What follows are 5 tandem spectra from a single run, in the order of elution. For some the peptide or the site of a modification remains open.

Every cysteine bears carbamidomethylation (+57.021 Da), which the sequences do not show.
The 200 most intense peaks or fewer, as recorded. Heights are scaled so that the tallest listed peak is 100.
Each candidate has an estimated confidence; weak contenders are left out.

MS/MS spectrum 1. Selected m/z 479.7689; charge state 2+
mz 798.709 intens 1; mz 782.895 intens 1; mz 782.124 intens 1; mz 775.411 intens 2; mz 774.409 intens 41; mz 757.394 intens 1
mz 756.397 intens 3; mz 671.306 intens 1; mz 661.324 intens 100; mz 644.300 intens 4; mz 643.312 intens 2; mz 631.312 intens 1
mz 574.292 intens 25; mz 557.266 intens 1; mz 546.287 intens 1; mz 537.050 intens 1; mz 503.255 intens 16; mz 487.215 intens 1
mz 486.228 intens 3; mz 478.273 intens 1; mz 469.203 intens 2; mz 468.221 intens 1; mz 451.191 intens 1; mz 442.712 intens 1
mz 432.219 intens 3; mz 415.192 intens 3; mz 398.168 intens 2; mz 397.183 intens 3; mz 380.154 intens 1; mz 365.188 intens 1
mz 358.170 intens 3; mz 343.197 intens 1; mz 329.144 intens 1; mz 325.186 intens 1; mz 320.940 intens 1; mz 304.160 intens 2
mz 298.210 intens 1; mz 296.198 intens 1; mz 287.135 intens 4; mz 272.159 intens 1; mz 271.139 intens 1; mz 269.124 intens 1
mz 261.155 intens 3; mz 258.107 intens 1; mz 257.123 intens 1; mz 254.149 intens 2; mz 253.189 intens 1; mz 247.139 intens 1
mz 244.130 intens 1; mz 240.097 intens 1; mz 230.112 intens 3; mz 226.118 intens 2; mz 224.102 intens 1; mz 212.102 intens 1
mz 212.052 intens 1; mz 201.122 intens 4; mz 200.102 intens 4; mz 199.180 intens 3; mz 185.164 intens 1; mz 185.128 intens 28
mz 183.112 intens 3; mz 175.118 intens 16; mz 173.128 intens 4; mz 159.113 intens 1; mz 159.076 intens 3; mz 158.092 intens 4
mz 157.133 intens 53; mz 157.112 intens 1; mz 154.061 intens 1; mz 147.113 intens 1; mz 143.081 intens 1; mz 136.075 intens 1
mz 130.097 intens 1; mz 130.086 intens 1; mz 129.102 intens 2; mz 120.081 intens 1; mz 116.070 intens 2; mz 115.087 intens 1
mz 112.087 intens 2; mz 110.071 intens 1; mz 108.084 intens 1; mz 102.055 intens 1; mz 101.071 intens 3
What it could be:
#1 ALIDKENR - 40%
Observed mass: 957.523 Da
Identified fragments: 102.055 = imm E, 112.087 = imm R-NH3, 157.133 = a2, 158.092 = y1-NH3, 175.118 = y1, 185.128 = b2, 244.130 = DK internal, 298.210 = b3, 487.215 = DKEN internal, 643.312 = y5-H2O, 644.300 = y5-NH3, 661.324 = y5, 756.397 = y6-H2O, 757.394 = y6-H2O iso1, 774.409 = y6, 775.411 = y6 iso1

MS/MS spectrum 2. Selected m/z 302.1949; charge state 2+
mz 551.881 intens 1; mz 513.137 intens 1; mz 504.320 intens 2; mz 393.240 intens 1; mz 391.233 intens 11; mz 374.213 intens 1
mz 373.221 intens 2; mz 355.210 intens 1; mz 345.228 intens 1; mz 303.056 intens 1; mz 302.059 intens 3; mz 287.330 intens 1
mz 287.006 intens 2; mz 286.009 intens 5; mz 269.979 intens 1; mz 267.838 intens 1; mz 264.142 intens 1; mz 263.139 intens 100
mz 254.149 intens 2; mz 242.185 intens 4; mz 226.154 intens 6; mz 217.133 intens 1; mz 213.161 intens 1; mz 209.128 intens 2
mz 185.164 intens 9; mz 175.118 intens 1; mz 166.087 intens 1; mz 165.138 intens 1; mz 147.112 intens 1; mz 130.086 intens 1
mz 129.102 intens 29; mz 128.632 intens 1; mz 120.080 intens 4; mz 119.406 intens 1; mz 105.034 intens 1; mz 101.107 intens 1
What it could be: no reliable match
Observed mass: 602.375 Da

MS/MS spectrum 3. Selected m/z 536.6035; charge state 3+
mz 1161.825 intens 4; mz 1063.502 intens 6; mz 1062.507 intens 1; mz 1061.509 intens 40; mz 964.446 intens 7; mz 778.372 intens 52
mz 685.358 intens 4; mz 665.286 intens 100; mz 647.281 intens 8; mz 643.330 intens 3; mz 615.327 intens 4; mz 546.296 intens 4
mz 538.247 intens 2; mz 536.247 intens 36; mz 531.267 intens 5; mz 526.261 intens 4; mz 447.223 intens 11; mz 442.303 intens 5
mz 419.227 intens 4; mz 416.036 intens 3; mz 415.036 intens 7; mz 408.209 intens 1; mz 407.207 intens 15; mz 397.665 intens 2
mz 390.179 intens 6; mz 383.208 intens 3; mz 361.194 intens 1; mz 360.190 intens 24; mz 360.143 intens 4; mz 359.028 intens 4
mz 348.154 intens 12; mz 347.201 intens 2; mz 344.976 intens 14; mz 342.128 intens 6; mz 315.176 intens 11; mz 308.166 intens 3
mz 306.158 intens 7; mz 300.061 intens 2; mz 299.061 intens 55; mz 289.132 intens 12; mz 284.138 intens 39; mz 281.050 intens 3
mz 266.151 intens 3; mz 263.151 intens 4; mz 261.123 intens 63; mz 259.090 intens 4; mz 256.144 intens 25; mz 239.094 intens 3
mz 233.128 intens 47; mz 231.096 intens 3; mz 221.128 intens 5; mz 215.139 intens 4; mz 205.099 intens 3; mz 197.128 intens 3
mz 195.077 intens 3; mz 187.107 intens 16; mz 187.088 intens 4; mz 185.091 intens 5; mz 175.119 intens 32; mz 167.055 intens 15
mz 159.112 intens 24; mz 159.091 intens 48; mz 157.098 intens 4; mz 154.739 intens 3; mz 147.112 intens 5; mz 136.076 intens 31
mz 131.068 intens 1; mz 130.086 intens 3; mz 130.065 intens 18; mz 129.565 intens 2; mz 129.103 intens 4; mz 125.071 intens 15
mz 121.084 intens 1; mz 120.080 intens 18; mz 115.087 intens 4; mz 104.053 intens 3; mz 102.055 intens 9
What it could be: unassigned
Observed mass: 1606.789 Da

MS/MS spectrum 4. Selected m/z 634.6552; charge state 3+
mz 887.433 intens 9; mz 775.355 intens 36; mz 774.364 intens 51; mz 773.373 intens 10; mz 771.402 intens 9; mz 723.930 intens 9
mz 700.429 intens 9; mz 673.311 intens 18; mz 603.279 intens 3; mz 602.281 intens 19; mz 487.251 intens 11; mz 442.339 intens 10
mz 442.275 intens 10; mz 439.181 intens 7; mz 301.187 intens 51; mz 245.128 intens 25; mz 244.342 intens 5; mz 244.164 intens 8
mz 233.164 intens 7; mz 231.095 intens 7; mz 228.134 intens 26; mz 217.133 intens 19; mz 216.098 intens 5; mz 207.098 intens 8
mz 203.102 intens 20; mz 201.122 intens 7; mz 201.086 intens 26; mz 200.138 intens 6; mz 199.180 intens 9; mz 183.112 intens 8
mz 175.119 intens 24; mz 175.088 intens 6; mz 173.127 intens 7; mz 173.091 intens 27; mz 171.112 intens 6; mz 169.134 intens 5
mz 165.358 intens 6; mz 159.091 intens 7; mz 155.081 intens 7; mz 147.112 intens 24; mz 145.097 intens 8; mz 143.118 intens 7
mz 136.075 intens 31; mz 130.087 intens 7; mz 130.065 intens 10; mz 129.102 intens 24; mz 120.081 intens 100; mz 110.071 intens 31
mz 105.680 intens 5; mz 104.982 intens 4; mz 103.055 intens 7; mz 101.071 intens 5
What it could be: no peptide assigned
Observed mass: 1900.944 Da

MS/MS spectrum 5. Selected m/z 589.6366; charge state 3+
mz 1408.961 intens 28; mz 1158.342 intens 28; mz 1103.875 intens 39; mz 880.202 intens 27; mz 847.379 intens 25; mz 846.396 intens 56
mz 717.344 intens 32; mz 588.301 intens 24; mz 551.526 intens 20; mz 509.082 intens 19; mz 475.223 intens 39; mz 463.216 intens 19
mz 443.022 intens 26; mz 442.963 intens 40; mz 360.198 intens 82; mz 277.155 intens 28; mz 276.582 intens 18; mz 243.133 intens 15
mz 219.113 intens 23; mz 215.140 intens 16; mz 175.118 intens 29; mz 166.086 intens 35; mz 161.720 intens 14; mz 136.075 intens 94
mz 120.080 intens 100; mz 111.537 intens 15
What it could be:
#1 VDYLAFVIEEIDNAR - 90%
Modifications: none; Formula: C80H123N19O26; Calculated monoisotopic mass: 1765.8887 Da; Observed mass: 1765.888 Da; Stretches of unproven order: V1-I8, E10-I11, N13-A14
Identified fragments: 120.080 = imm F, 136.075 = imm Y, 175.118 = y1, 215.140 = IE-CO internal, 219.113 = AF internal, 243.133 = IE internal, 277.155 = YL internal, 360.198 = y3, 463.216 = DYLA internal, 475.223 = y4, 717.344 = y6, 846.396 = y7

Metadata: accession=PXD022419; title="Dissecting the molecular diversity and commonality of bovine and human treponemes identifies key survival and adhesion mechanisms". Conditions of this sample: material: cell pellet. Digestion of the proteins employed trypsin. The mass spectrometer was Q Exactive.